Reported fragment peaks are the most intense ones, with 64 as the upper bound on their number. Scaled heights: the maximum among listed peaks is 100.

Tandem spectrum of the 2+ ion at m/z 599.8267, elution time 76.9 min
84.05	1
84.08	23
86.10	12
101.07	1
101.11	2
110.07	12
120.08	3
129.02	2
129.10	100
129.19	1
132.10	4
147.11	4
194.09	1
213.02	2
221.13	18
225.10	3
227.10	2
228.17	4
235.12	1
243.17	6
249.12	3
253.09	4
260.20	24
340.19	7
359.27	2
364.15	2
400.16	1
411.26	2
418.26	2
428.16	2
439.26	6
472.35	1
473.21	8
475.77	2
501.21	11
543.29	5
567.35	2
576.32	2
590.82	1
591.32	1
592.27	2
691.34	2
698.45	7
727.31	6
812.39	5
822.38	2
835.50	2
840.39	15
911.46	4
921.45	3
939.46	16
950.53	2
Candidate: TFDHPELVKL, 0.90
Chemical formula: C56H87N13O16; Theoretical neutral mass: 1197.6394 Da; Precursor error: -0.4 ppm; Backbone bonds with an ion: 7 of 9; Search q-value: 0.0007; Protein match: T-complex protein 1 subunit beta (CCT2, P78371); Taxon: Homo sapiens
Identified fragments:
ion	m/z
y2	260.20
K-NH3 immonium	84.08
a2	221.13
b8	939.46
b7	840.39
H immonium	110.07
L/I immonium	86.10
b4	501.21
a4	473.21
internal PEL	340.19
y6	698.45
b6	727.31
y2-NH3	243.17
internal PELV	439.26
a7	812.39
internal DH	253.09
a8	911.46
internal VK	228.17
y1	132.10
internal DH-CO	225.10
b2	249.12
F immonium	120.08
b8-H2O	921.45
internal PE	227.10
b3	364.15
y8	950.53
y7^2	418.26
y3	359.27
b7-H2O	822.38
K immonium	101.11
internal PELVK	567.35
y7	835.50
y8^2	475.77
internal HP	235.12
prec-NH3^2	591.32
y4	472.35
E-H2O immonium	84.05
internal FDH	400.16
prec-H2O^2	590.82

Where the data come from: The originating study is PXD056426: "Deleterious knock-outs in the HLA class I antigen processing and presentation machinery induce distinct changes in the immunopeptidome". Species: Homo sapiens. Sample details: strain: HAP1; material: cultured cells; extract: HLA class I immunopeptides (W6/32 immunoprecipitation). There was no protease digestion in this experiment. Spectra were recorded on Q Exactive HF using HCD fragmentation.